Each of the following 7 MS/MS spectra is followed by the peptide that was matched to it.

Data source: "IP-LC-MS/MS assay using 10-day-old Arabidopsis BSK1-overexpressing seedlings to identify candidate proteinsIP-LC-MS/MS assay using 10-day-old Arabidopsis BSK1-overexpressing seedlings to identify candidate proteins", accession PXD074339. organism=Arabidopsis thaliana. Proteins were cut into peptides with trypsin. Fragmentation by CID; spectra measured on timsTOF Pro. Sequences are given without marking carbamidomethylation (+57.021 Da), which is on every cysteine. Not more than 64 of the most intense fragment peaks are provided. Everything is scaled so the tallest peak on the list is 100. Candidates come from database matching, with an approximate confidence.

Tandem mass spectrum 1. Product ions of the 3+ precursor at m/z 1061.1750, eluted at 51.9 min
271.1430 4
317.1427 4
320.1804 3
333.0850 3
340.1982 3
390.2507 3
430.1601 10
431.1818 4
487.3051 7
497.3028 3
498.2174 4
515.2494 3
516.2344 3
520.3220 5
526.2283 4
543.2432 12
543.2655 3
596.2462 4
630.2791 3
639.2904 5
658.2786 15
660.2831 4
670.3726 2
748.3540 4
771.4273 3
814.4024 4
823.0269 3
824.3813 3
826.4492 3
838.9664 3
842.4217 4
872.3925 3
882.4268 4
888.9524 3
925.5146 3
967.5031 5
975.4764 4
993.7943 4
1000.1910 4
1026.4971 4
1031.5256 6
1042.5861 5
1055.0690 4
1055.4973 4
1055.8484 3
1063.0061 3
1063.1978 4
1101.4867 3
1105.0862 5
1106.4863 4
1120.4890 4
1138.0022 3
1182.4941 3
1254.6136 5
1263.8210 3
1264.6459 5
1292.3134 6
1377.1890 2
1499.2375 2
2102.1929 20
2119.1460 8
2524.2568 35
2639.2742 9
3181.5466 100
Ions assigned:
mz,ion
390.2507,y3
430.1601,b4
487.3051,y4
515.2494,a5
526.2283,b5-NH3
543.2432,b5
630.2791,a6
658.2786,b6
888.9524,y16++
1031.5256,y19++
1055.4973,precursor-NH3+++
1105.0862,y20++
1120.4890,b10
1138.0022,b21++
2524.2568,y23
2639.2742,y24
Hits:
* NAEDLDPSMFEGVTHVICTTGTTAFPSKR - 90%
Modified residues: only the fixed ones
Molecular formula: C136H213N37O47S2
Measured neutral mass: 3180.503 Da
Residues whose order the peaks leave open: N1-D4, P7-M9, E11-V13, T14-G21, T22-F25, S27-R29

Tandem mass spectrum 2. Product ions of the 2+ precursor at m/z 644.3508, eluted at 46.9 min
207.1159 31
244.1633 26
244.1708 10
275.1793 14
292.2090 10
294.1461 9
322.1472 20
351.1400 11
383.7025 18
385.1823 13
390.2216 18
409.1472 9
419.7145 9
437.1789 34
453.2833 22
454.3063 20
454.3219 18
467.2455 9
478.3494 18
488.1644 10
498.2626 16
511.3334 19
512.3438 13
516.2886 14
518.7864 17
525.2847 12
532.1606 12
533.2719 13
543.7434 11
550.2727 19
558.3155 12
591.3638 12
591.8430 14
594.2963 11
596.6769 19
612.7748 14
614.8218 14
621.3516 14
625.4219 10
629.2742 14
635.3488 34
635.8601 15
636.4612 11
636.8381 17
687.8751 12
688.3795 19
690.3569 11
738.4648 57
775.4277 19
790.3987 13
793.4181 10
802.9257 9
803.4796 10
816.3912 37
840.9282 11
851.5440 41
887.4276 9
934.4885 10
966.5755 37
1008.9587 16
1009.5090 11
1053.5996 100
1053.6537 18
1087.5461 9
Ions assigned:
mz,ion
207.1159,a2
244.1633,y2
294.1461,a3
322.1472,b3
437.1789,b4
454.3063,y4
511.3334,y5
518.7864,y10-NH3++
591.8430,y11-H2O++
635.3488,precursor-H2O++
738.4648,y7
816.3912,b8-H2O
851.5440,y8
966.5755,y9
1053.5996,y10
Hits:
* SFSDLNLGPIPK - 99%
Modified residues: none
Molecular formula: C59H94N14O18
Measured neutral mass: 1286.687 Da
Residues whose order the peaks leave open: S1-F2, N6-L7, P9-I10, P11-K12

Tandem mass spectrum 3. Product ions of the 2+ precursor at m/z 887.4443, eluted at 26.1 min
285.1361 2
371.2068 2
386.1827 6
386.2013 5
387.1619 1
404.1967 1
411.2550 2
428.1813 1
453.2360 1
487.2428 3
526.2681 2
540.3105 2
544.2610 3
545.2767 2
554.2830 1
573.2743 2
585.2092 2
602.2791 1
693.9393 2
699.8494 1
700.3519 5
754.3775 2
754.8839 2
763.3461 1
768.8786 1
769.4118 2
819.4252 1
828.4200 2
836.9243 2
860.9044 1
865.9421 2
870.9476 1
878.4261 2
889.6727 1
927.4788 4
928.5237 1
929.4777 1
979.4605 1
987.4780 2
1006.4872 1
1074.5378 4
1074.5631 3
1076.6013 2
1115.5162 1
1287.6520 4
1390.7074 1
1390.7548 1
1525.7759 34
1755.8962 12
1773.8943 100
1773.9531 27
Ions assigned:
mz,ion
386.1827,b3
411.2550,y3
487.2428,b4
544.2610,b5
573.2743,b12-H2O++
700.3519,b7
754.3775,y15-H2O++
754.8839,y15-NH3++
769.4118,y7
828.4200,y16-NH3++
836.9243,y16++
927.4788,y9
987.4780,b10-H2O
1074.5378,y10
1287.6520,y13
1525.7759,y15
1773.8943,precursor
Hits:
* TFHTGGVFTGGTAEHVR - 90%
Modified residues: none
Molecular formula: C78H116N24O24
Measured neutral mass: 1772.874 Da
Residues whose order the peaks leave open: G6-V7, T9-G10, G11-E14, H15-R17

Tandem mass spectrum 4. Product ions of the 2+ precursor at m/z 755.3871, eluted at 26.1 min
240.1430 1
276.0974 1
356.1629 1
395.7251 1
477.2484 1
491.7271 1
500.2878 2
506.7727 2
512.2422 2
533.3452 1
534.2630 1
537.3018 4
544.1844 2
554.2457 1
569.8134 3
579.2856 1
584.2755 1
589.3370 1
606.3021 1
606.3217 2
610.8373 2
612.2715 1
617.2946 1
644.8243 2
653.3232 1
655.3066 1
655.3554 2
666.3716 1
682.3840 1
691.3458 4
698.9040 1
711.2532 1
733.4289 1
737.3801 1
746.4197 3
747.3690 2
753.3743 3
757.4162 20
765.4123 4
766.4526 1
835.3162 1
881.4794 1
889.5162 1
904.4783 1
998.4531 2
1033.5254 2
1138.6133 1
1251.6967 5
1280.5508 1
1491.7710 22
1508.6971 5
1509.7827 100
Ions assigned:
mz,ion
477.2484,y4
500.2878,b4
569.8134,y9++
606.3021,y5
753.3743,y6
757.4162,b6
881.4794,y7
904.4783,b7
1033.5254,b8
1138.6133,y9
1251.6967,y10
1509.7827,precursor
Hits:
* EELKEKFEGLCK - 90%
Modified residues: only the fixed ones
Molecular formula: C66H108N16O22S
Measured neutral mass: 1508.760 Da
Residues whose order the peaks leave open: G9-K12

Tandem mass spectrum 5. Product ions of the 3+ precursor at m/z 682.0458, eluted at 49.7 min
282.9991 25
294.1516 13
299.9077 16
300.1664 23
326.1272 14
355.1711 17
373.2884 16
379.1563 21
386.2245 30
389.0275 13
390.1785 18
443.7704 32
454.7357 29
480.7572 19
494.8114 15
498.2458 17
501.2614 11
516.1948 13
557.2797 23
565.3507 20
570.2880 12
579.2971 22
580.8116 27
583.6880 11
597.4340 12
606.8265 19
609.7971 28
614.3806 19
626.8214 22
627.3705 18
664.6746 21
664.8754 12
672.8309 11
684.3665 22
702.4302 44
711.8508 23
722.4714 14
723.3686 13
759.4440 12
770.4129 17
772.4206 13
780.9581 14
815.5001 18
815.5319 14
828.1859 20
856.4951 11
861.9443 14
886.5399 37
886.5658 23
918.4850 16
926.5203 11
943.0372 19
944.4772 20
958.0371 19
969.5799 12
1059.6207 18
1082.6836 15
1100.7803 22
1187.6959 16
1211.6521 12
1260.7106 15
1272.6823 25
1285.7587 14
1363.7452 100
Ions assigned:
mz,ion
443.7704,y8++
664.8754,y13-NH3++
770.4129,b8
815.5001,y7
886.5399,y8
944.4772,b10
969.5799,y9-H2O
1187.6959,y11
Hits:
* AADVKDVASSITAIANEKLK - 90%
Modified residues: none
Molecular formula: C88H154N24O31
Measured neutral mass: 2043.116 Da
Residues whose order the peaks leave open: A1-A8, I11-T12, I14-K20

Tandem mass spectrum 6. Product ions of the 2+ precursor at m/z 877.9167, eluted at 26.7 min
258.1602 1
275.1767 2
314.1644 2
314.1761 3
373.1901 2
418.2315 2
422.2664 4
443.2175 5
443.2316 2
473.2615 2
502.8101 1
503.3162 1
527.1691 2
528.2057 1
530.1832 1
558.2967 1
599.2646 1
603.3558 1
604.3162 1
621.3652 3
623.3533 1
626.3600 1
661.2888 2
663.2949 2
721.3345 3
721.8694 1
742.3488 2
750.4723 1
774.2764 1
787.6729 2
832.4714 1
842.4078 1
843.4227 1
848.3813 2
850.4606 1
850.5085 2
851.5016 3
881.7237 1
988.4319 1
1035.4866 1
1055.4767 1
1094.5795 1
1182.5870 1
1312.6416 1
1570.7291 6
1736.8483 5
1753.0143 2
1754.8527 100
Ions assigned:
mz,ion
275.1767,y2
314.1761,b3
443.2175,b4
604.3162,y5-NH3
661.2888,b6
721.3345,y12++
832.4714,y7-H2O
842.4078,y14++
1094.5795,y9
1312.6416,y11
1570.7291,y13
1754.8527,precursor
Hits:
* AIEEMSEDTKQAFQK - 90%
Modified residues: none
Molecular formula: C74H119N19O28S
Measured neutral mass: 1753.819 Da
Residues whose order the peaks leave open: M5-S6, E7-F13, Q14-K15

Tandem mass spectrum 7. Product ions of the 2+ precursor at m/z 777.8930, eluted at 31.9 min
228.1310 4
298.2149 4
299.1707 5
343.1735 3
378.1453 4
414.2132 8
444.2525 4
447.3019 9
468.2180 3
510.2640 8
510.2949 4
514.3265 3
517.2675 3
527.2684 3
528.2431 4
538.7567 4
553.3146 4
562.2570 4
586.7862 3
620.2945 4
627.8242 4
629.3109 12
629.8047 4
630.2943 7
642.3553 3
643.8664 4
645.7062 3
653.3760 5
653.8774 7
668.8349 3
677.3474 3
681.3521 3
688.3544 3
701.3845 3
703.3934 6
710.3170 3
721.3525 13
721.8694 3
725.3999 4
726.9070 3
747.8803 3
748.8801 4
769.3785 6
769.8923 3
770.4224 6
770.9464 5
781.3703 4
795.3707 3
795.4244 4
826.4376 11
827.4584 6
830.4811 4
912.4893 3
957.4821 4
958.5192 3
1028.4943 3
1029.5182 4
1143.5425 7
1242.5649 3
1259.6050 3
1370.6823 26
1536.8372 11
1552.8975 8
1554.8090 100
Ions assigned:
mz,ion
298.2149,b3
447.3019,y4
510.2640,b5-NH3
620.2945,y11-H2O++
721.3525,y13++
725.3999,y6
769.3785,precursor-NH3++
826.4376,y7
957.4821,y8
1028.4943,y9
1143.5425,y10
1370.6823,y12
Hits:
* LALNDAMTYDKATK - 99%
Modified residues: none
Molecular formula: C67H111N17O23S
Measured neutral mass: 1553.771 Da
Residues whose order the peaks leave open: Y9-D10, K11-K14